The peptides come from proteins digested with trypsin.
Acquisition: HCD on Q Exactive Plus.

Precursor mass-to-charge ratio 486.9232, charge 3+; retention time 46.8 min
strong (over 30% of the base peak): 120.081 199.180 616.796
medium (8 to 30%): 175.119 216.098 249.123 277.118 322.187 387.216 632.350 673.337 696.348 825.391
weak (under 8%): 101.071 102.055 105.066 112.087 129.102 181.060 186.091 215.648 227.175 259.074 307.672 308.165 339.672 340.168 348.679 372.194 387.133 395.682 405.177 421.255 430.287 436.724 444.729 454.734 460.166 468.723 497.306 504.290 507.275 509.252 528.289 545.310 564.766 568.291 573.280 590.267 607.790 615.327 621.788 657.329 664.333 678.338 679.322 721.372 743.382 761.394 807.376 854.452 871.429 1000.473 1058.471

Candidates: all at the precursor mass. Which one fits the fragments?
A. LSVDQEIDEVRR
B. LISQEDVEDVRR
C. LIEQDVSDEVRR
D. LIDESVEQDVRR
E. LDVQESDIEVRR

Result: B, LISQEDVEDVRR. Matched b and y ions stand at 4 for A, 11 for B, 7 for C, 7 for D and 4 for E.

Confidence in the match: 99%
What each peak is: 175.119 (y1); 430.287 (y3); 215.648 (y3^2); 545.310 (y4); 387.216 (y6^2); 444.729 (y7^2); 509.252 (y8^2); 573.280 (y9^2); 616.796 (y10^2); 673.337 (y11^2); 227.175 (b2); 528.289 (y4-NH3); 657.329 (y5-NH3); 871.429 (y7-NH3); 1000.473 (y8-NH3); 564.766 (y9-NH3^2); 607.790 (y10-H2O^2); 664.333 (y11-H2O^2); 199.180 (a2); 216.098 (SQ internal); 460.166 (SQED internal); 101.071 (Q immonium); 102.055 (E immonium); 112.087 (R-NH3 immonium)
Likely also present: FEQM(ox)VFR, charge 2, m/z 486.73; its peaks: 277.118 (b2); 322.187 (y2); 405.177 (b3); 421.255 (y3); 568.291 (y4); 696.348 (y5); 825.391 (y6)